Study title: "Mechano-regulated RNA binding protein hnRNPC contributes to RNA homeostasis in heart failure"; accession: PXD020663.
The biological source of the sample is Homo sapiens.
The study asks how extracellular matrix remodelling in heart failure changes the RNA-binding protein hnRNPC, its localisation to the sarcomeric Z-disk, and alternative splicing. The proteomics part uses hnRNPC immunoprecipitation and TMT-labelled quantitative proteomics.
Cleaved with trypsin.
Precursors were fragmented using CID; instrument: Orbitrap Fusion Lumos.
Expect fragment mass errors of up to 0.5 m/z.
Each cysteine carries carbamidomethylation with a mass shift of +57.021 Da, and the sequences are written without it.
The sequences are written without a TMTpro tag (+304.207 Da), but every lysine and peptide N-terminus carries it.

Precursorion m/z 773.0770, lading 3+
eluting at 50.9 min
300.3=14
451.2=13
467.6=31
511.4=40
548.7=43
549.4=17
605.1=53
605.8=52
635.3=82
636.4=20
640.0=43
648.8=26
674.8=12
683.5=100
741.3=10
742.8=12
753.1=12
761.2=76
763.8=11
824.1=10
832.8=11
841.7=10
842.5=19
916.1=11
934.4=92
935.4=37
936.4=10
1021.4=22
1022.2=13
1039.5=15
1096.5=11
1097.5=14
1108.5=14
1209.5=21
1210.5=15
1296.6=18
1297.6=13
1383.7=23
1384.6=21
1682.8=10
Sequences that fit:
1) VYAENSAGLSSPSDPSK, 0.90
Formula: C88[13C]14H163N21[15N]4O35 | Theoretical neutral mass: 2316.2095 Da | Mass error: -0.1 ppm | Share of listed intensity explained: 75% | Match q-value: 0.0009 | Species: Homo sapiens | Precursor neutral mass: 2316.209 Da | Order not fixed by the main ion series: V1-A7, S13-D14, P15-S16
Peak labels:
mz,ion
451.2,y1
635.3,y3
934.4,y6
467.6,y6^2
1021.4,y7
511.4,y7^2
1108.5,y8
640.0,y10^2
1039.5,b7
1096.5,b8
548.7,b8^2
1209.5,b9
605.1,b9^2
1296.6,b10
648.8,b10^2
1383.7,b11
741.3,b12^2
1682.8,b14
841.7,b14^2
683.5,b11-H2O^2
832.8,b14-H2O^2
636.4,y3 iso1
935.4,y6 iso1
1022.2,y7 iso1
1210.5,b9 iso1
1297.6,b10 iso1
1384.6,b11 iso1